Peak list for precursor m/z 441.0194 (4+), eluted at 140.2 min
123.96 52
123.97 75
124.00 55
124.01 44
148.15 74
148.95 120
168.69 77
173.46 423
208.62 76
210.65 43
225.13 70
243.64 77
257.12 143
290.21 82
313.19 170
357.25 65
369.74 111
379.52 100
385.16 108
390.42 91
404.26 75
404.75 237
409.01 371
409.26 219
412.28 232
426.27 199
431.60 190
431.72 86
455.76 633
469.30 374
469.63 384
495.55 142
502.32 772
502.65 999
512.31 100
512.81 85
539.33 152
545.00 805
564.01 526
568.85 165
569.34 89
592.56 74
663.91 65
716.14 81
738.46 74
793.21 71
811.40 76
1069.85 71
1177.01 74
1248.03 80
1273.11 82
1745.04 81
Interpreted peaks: 257.12 b3; 313.19 b6^2; 357.25 y3; 369.74 b7^2; 404.26 y7^2; 409.01 y14^4; 409.26 y14^4 iso1; 426.27 b8^2; 431.60 y11^3; 455.76 y8^2; 469.30 y12^3; 469.63 y12^3 iso1; 502.32 y13^3; 502.65 y13^3 iso1; 512.31 y9^2; 545.00 y14^3; 564.01 y15^3; 568.85 y10^2; 738.46 b7
Peptide matches:
- AGQVIRIICILSHPIK, near certain
Mods: none; Elemental formula: C80H141N23O19S; Intensity explained: 66%; Source protein: Rab GDP dissociation inhibitor alpha (Gdi1, P50396); Protein positions: 294-309; Organism: Mus musculus

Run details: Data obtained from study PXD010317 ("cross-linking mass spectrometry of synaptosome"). The analysed material came from Mus musculus. Recorded for this sample: run type: fraction series; strain: C57BL/6; material: hippocampus; extract: synaptosome fraction; treatment: DSSO cross-linking; fraction: SCX fraction 19. Proteolytic enzyme: trypsin. MS instrument: LTQ Orbitrap Elite | fragmentation: CID.